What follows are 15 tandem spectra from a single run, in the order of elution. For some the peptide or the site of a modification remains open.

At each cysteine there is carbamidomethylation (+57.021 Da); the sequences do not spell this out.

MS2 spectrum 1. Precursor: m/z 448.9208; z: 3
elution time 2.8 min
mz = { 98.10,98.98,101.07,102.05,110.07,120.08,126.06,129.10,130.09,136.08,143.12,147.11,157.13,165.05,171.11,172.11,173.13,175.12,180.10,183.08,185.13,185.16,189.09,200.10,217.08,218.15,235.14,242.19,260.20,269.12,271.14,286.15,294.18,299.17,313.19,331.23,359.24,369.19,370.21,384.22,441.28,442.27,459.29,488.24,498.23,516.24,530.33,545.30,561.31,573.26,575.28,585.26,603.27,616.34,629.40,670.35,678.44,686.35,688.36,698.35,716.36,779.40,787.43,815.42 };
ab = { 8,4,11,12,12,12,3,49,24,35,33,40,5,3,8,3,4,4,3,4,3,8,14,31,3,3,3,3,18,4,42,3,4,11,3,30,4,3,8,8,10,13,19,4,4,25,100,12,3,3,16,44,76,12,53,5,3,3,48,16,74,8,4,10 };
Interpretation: ERTESLVAQALK
Estimated confidence: 99%
Annotation: 530.33: y5, 603.27: b5, 716.36: b6, 629.40: y6, 129.10: y1-H2O, 688.36: a6, 585.26: b5-H2O, 271.14: int. AQA, 147.11: y1, 143.12: int. VA-CO, 200.10: int. AQ, 331.23: y3, 516.24: b4, 130.09: y1-NH3, 459.29: y4, 260.20: y2, 698.35: b6-H2O, 575.28: a5, 189.09: int. ES-CO, 442.27: y4-NH3, 102.05: a1, 101.07: imm(Q), 299.17: int. VAQ, 815.42: b7, 441.28: y4-H2O, 384.22: int. AQAL, 171.11: int. VA, 370.21: int. VAQA, 157.13: int. AL-CO, 498.23: b4-H2O, 787.43: a7, 488.24: a4, 269.12: b2-NH3, 185.13: int. AL, 313.19: int. QAL, 286.15: b2, 242.19: y2-H2O, 369.19: b3-H2O, 217.08: int. ES, 172.11: int. AQ-CO

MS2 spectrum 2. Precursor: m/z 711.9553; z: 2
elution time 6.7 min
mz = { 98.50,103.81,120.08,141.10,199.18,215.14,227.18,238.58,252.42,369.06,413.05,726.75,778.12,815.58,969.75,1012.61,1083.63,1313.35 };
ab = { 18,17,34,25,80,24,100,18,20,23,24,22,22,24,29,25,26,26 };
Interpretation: IILATGANPALIKK
Estimated confidence: 60%
Annotation: 227.18: b2, 199.18: a2, 1083.63: y11, 1012.61: y10

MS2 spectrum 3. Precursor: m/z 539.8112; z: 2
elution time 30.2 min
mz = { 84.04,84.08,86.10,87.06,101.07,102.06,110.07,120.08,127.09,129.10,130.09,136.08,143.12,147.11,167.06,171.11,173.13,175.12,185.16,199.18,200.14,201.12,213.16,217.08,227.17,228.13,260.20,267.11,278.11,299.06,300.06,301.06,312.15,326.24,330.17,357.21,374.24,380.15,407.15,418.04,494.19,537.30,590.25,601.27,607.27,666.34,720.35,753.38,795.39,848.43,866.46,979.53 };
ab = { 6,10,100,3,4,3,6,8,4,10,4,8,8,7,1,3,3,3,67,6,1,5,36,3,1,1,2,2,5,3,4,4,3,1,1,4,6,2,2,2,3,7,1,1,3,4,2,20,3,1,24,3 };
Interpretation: VLLSEYNIK
Estimated confidence: 99%
Annotation: 86.10: imm(L/I), 185.16: a2, 213.16: b2, 866.46: y7, 753.38: y6, 84.08: imm(K-NH3), 129.10: y1-H2O, 136.08: imm(Y), 537.30: y4, 147.11: y1, 374.24: y3, 199.18: int. LL-CO, 84.04: imm(E-H2O), 201.12: int. LS, 278.11: int. YN, 130.09: y1-NH3, 357.21: y3-NH3, 666.34: y5, 494.19: int. SEYN, 173.13: int. LS-CO, 102.06: imm(E), 217.08: int. SE, 87.06: imm(N), 312.15: int. LSE-H2O, 260.20: y2, 407.15: int. EYN, 380.15: int. SEY, 330.17: int. LSE, 227.17: int. LL, 200.14: int. NI-CO, 228.13: int. NI, 326.24: b3

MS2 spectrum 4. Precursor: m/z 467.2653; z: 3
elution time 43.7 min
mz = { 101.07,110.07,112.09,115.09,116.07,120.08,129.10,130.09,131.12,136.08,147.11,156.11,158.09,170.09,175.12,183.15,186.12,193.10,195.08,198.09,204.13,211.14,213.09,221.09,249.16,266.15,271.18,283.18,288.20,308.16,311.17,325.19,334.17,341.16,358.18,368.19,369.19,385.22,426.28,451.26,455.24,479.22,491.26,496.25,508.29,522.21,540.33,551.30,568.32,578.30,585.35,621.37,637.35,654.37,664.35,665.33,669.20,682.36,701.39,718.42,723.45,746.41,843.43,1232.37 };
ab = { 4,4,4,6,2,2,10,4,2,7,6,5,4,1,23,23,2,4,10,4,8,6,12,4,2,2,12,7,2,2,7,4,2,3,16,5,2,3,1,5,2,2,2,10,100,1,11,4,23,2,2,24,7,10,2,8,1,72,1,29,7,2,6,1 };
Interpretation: NSRPINPLGYIR
Estimated confidence: 99%
Annotation: 508.29: y4, 682.36: b6, 718.42: y6, 621.37: y5, 568.32: b5, 175.12: y1, 183.15: int. PI-CO, 358.18: b3, 271.18: y2-NH3, 540.33: a5, 654.37: a6, 665.33: b6-NH3, 136.08: imm(Y), 211.14: int. PI, 451.26: y3, 193.10: int. GY-CO, 158.09: y1-NH3, 325.19: int. PIN, 112.09: imm(R-NH3), 551.30: b5-NH3, 221.09: int. GY, 341.16: b3-NH3, 288.20: y2, 334.17: int. LGY, 455.24: b4, 491.26: y4-NH3, 664.35: b6-H2O, 701.39: y6-NH3

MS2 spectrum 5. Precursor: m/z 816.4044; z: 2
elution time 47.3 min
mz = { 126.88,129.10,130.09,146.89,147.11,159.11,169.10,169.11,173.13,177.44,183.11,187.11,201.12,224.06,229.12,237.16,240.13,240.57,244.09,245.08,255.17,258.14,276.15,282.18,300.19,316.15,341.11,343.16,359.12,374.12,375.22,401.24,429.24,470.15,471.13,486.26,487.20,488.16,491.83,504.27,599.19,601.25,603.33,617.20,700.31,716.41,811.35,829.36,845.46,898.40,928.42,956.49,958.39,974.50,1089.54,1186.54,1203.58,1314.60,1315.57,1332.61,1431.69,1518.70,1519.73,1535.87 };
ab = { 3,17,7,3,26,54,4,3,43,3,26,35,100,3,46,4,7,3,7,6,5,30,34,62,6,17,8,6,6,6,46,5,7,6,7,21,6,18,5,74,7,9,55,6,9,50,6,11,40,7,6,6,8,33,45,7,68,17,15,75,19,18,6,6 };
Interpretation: ISVENDEELVEVEK
Estimated confidence: 99%
Annotation: 201.12: b2, 1332.61: y11, 504.27: y4, 1203.58: y10, 282.18: b3-H2O, 603.33: y5, 159.11: int. SV-CO, 716.41: y6, 375.22: y3, 229.12: int. VE, 1089.54: y9, 173.13: a2, 845.46: y7, 187.11: int. SV, 276.15: y2, 974.50: y8, 258.14: y2-H2O, 183.11: b2-H2O, 147.11: y1, 486.26: y4-H2O, 1431.69: y12, 488.16: int. ENDE, 1518.70: y13, 129.10: y1-H2O, 1314.60: y11-H2O, 316.15: int. SVE, 1315.57: y11-NH3, 341.11: int. END-H2O, 429.24: b4, 1186.54: y10-NH3, 244.09: int. EN, 130.09: y1-NH3, 374.12: int. DEE, 487.20: int. DEEL, 300.19: b3, 359.12: int. END, 245.08: int. DE, 956.49: y8-H2O, 343.16: int. VEN, 401.24: a4, 169.10: int. SV-H2O

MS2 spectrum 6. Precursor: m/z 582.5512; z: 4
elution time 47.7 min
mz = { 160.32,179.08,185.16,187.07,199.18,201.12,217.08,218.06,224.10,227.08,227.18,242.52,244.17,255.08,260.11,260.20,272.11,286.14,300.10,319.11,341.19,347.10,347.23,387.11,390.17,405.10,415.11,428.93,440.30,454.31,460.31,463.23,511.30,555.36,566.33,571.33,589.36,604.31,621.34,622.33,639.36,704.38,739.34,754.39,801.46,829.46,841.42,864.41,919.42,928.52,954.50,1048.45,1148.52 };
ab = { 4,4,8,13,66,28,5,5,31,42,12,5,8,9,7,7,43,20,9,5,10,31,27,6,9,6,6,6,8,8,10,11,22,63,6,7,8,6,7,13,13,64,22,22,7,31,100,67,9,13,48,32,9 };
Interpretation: LLGRPYEVCGEVISDQGLGHK
Estimated confidence: 99%
Annotation: 841.42: y8, 199.18: a2, 954.50: y9, 347.10: int. CGE, 829.46: b7, 511.30: y5, 754.39: y7, 286.14: int. GEV, 622.33: y6-NH3, 639.36: y6, 928.52: b8, 227.18: b2, 341.19: y3, 390.17: int. PYE, 440.30: b4, 801.46: a7

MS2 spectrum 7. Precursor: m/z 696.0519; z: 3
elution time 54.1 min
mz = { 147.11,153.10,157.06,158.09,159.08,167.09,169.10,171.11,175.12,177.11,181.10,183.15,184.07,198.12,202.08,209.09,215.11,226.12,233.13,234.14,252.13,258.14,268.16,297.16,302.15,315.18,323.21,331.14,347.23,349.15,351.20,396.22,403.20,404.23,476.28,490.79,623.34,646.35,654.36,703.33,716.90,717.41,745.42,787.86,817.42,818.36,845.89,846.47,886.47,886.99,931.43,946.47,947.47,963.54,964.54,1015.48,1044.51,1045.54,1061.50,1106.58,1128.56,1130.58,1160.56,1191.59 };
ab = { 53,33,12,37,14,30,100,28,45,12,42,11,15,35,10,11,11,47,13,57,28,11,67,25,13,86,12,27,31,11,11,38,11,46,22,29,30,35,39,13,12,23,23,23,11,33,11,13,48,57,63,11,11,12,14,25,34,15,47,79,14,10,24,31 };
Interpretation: SARPIEGLRPYTVLETAGR
Estimated confidence: 99%
Annotation: 315.18: b3, 1106.58: y10, 404.23: y4, 175.12: y1, 654.36: b6, 158.09: b3^2, 646.35: y6, 490.79: b9^2, 745.42: y7, 964.54: y17^2, 159.08: b2, 846.47: y8, 963.54: b9-NH3, 716.90: y13^2, 215.11: y2-NH3

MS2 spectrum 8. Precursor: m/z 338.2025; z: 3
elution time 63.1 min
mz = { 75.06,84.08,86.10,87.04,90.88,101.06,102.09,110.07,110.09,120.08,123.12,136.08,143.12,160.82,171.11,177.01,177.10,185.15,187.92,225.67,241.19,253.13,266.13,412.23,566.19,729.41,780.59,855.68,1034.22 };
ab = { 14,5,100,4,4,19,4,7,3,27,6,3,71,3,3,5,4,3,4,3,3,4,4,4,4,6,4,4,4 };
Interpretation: GILGFLHQK
Estimated confidence: 80%
Annotation: 86.10: imm(L/I), 143.12: a2, 120.08: imm(F), 110.07: imm(H), 729.41: y6, 84.08: imm(K-NH3), 412.23: y3, 171.11: b2

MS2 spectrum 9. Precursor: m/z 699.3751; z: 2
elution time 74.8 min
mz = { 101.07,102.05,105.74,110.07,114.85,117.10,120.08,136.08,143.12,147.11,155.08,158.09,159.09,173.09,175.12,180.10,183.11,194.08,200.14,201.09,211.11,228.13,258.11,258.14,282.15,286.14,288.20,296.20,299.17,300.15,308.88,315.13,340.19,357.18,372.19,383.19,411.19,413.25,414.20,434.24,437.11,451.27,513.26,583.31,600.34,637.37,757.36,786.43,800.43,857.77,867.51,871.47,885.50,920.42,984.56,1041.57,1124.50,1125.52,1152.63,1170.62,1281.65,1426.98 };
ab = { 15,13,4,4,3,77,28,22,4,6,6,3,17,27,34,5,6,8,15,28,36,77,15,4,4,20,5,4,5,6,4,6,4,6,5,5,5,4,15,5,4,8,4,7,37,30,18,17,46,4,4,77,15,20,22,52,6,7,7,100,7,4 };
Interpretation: VQEGLAYSVYIR
Estimated confidence: 99%
Annotation: 1170.62: y10, 871.47: y7, 228.13: b2, 1041.57: y9, 800.43: y6, 211.11: b2-NH3, 175.12: y1, 637.37: y5, 984.56: y8, 136.08: imm(Y), 101.07: imm(Q), 258.11: int. QE, 200.14: a2, 414.20: b4, 102.05: imm(E), 451.27: y3, 1281.65: y11-NH3, 300.15: int. EGL, 315.13: int. QEG, 357.18: b3, 434.24: y3-NH3, 288.20: y2, 282.15: int. EGL-H2O, 158.09: y1-NH3

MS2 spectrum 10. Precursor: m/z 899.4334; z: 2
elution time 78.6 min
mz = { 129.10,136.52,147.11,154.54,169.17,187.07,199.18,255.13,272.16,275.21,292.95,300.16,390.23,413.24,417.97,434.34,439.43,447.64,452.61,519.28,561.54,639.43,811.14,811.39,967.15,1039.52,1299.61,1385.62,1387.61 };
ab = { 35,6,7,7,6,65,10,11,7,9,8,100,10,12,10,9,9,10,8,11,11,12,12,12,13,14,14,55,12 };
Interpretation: DALISMQEVYEEDKK
Estimated confidence: 99%
Annotation: 300.16: b3, 187.07: b2, 1385.62: y11, 129.10: y1-H2O, 413.24: b4, 811.39: y6, 519.28: y4, 390.23: y3, 275.21: y2, 272.16: a3, 147.11: y1

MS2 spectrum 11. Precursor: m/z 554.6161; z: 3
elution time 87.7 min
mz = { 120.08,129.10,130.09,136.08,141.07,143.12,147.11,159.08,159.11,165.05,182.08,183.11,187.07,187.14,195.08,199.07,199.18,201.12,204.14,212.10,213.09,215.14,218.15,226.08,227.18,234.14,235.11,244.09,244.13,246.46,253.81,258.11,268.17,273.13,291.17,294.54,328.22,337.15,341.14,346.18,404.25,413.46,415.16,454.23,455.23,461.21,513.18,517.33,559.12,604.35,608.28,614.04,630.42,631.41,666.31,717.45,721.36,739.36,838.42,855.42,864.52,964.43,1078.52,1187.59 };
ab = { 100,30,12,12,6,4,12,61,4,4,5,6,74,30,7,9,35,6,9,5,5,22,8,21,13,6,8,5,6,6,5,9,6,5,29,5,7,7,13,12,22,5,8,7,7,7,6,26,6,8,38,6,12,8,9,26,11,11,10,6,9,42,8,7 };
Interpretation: DAATILLSCGGTHFAK
Estimated confidence: 90%
Annotation: 120.08: imm(F), 187.07: b2, 159.08: a2, 964.43: y9, 129.10: y1-H2O, 341.14: b4-H2O, 147.11: y1, 130.09: y1-NH3, 258.11: b3, 218.15: y2, 328.22: int. TIL, 201.12: y2-NH3, 183.11: y3^2, 244.13: int. AAT

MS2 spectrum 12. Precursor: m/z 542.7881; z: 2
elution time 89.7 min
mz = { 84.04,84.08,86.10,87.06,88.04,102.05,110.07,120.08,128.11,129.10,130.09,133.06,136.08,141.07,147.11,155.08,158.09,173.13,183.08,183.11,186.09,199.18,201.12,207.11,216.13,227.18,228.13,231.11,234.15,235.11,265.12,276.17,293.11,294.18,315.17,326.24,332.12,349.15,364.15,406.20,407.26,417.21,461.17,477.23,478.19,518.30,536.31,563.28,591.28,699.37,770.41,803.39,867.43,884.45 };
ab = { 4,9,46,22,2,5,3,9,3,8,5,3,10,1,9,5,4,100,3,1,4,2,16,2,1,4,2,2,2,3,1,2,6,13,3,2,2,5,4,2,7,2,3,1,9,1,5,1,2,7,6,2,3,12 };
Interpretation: SLNAYEIFK
Estimated confidence: 99%
Annotation: 173.13: a2, 86.10: imm(L/I), 87.06: imm(N), 201.12: b2, 294.18: y2, 884.45: y7, 136.08: imm(Y), 478.19: int. NAYE, 147.11: y1, 84.08: imm(K-NH3), 120.08: imm(F), 129.10: y1-H2O, 699.37: y5, 407.26: y3, 770.41: y6, 293.11: int. YE, 130.09: y1-NH3, 536.31: y4, 349.15: int. NAY, 102.05: imm(E), 84.04: imm(E-H2O), 186.09: int. NA, 158.09: int. NA-CO, 364.15: int. AYE, 867.43: y7-NH3, 235.11: int. AY, 315.17: b3, 406.20: int. YEI, 228.13: int. LN, 276.17: y2-H2O, 207.11: int. AY-CO, 518.30: y4-H2O, 265.12: int. YE-CO, 477.23: int. AYEI, 183.11: b2-H2O

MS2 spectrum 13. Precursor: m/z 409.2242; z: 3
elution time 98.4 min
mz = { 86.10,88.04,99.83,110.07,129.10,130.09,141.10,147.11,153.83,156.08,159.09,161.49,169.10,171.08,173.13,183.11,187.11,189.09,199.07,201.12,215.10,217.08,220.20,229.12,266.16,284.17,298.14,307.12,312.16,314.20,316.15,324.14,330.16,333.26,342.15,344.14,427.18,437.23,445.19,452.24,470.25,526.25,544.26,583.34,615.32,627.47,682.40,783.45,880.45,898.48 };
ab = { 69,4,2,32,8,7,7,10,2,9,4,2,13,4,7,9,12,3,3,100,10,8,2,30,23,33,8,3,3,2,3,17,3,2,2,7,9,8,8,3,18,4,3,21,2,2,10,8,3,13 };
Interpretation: VDLDTVLWHK
Estimated confidence: 99%
Annotation: 201.12: int. TV, 86.10: imm(L/I), 284.17: y2, 110.07: imm(H), 229.12: int. DL, 266.16: y2-H2O, 583.34: y4, 470.25: y3, 324.14: int. WH, 898.48: y7, 187.11: a2, 682.40: y5, 147.11: y1, 215.10: b2, 183.11: int. TV-H2O, 129.10: y1-H2O, 217.08: int. DT, 437.23: int. LWH, 445.19: int. DLDT, 783.45: y6, 298.14: int. DTV-H2O, 344.14: int. DLD, 130.09: y1-NH3, 173.13: int. TV-CO, 88.04: imm(D), 159.09: imm(W), 526.25: b5-H2O, 330.16: int. LDT, 189.09: int. DT-CO, 544.26: b5, 452.24: y3-H2O, 312.16: int. LDT-H2O, 199.07: int. DT-H2O, 316.15: int. DTV

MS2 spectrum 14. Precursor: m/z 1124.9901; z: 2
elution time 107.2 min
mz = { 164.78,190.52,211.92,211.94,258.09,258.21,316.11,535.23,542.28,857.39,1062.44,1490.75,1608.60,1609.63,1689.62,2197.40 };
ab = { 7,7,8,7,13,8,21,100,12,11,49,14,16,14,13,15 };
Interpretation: EGEILVTDNTDPDWEPCMK
Estimated confidence: 90%
Annotation: 535.23: y4, 1062.44: y8, 316.11: b3, 258.09: int. PC, 542.28: b5

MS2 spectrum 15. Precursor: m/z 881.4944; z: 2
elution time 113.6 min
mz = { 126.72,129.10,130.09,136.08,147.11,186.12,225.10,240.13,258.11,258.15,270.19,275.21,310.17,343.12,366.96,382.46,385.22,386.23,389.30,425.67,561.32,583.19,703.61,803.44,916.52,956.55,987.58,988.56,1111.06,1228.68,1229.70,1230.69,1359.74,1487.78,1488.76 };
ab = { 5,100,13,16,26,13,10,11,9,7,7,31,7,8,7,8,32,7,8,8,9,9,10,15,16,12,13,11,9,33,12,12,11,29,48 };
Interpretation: RLDALYALALEEEKK
Estimated confidence: 99%
Annotation: 129.10: y1-H2O, 385.22: b3, 275.21: y2, 1487.78: b13, 147.11: y1, 136.08: imm(Y), 916.52: b8, 803.44: b7, 130.09: y1-NH3, 987.58: b9, 1229.70: b11, 1359.74: y12-H2O, 270.19: b2

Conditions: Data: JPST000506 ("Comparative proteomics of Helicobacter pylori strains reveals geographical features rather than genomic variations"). Experimental condition: organism: Helicobacter pylori. The proteins had been digested by trypsin.